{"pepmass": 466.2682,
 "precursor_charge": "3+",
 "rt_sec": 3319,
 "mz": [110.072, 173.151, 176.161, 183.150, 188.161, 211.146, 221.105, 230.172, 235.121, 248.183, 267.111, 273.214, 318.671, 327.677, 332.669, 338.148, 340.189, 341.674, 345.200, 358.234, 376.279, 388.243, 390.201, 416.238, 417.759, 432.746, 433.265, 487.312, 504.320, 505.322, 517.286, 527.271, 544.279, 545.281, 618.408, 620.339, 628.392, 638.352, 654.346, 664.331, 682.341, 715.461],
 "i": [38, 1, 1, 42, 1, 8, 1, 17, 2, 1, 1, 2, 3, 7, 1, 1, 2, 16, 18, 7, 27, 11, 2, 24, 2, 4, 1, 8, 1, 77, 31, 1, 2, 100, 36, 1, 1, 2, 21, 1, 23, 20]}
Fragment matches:
m/z 376.279: y1
m/z 505.322: y2
m/z 618.408: y3
m/z 715.461: y4
m/z 358.234: y4 2+
m/z 345.200: b1
m/z 416.238: b2
m/z 545.281: b3
m/z 682.341: b4
m/z 341.674: b4 2+
m/z 390.201: b5 2+
m/z 487.312: y2-H2O
m/z 417.759: y5-H2O 2+
m/z 527.271: b3-H2O
m/z 664.331: b4-H2O
m/z 332.669: b4-H2O 2+
m/z 388.243: a2
m/z 517.286: a3
m/z 654.346: a4
m/z 183.150: int(PI-CO)
m/z 211.146: int(PI)
m/z 235.121: int(HP)
m/z 267.111: int(EH)
m/z 338.148: int(AEH)
m/z 340.189: int(PIE)
m/z 110.072: H immonium
m/z 230.172: cleaved tag
Candidate: [TMT6plex]-DAEHPIEK[TMT6plex] - high, 99%
Modified residues: a TMT 6/10/11-plex tag on the N-terminus and a TMT 6/10/11-plex tag on K8 | Chemical formula: C56[13C]8H103N13[15N]2O19 | Theoretical neutral mass: 1395.7764 Da | Matched intensity: 95% | Cleavages seen: 7 of 7 | Protein match: Ketol-acid reductoisomerase (NADP(+)) (ilvC, B8FU98) | Measured neutral mass: 1395.783 Da

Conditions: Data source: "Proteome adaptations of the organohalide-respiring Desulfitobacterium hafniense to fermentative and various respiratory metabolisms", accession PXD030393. The sample under study is from Desulfitobacterium hafniense DCB-2. Recorded for this sample: strain: DCB-2; material: cells; extract: OFF-Gel peptide fraction; fraction: 01. Digest: trypsin. Which instrument and fragmentation? Orbitrap Fusion Lumos and HCD.